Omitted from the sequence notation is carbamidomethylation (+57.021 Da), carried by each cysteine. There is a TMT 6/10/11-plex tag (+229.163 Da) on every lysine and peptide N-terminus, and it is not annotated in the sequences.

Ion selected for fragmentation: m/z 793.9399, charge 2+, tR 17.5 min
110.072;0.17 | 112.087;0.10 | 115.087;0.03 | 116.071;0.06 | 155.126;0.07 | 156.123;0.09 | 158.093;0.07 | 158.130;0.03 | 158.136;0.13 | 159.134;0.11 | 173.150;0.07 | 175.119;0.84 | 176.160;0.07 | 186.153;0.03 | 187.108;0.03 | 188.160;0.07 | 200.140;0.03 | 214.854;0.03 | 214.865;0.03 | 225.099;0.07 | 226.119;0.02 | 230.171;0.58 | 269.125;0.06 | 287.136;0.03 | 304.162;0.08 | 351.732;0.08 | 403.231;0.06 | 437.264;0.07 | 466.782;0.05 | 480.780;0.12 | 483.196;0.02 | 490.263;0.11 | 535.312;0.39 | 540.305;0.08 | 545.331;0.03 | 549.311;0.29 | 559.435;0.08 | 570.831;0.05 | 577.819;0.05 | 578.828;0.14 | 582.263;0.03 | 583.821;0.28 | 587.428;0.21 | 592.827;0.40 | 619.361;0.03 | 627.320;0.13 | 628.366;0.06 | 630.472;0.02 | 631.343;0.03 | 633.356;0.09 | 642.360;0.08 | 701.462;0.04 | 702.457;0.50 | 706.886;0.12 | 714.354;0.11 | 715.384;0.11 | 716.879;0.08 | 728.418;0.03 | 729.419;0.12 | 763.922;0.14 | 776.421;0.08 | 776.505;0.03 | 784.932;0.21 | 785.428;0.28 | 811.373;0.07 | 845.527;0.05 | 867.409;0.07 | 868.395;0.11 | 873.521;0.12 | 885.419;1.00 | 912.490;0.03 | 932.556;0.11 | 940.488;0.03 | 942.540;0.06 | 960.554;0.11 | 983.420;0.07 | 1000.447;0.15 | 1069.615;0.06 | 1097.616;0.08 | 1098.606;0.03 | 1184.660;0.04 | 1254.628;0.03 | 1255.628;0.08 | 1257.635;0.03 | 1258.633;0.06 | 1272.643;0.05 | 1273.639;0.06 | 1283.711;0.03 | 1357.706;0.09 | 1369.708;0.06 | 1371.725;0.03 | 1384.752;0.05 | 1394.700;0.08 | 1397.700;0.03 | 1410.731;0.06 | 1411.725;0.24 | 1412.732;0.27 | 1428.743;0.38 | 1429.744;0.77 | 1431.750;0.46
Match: KDGNSHSVER
How sure: confident, 99%
Modified residues: only the fixed ones; Calculated mass: 1585.8578 Da; Mass error: +4.7 ppm; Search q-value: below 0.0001; Protein match: Pre-B-cell leukemia transcription factor-interacting protein 1 (Pbxip1, Q3TVI8); Position in protein: 544-553; Organism: Mus musculus; Precursor neutral mass: 1585.865 Da; Order not fixed by the main ion series: G3-N4
Fragment annotation: {"y1": 175.12, "y2": 304.16, "y3": 403.23, "y4": 490.26, "y5": 627.32, "y6": 714.35, "y8": 885.42, "y9": 1000.45, "b1": 587.43, "b2": 702.46, "b4": 873.52, "b5": 960.55, "b5^2": 480.78, "b6": 1097.62, "b6^2": 549.31, "b7^2": 592.83, "b8": 1283.71, "b8^2": 642.36, "b9^2": 706.89, "y1-17": 158.09, "y2-17": 287.14, "y7-17": 811.37, "y8-18": 867.41, "y8-17": 868.40, "y9-17": 983.42, "b5-18": 942.54, "b6-18^2": 540.31, "b7-18^2": 583.82, "b8-18^2": 633.36, "a1": 559.44, "a4": 845.53, "a5": 932.56, "a6": 1069.62, "p-18^2": 784.93, "p-17^2": 785.43, "int SV": 187.11, "int SH": 225.10, "imm(H)": 110.07, "imm(R-17)": 112.09, "intact tag": 230.17}

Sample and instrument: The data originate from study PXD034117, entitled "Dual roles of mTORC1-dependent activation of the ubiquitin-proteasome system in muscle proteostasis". Sampled organism(s): Mus musculus. The sample: material: skeletal muscle. Proteolysis: trypsin. The data come from Q Exactive HF.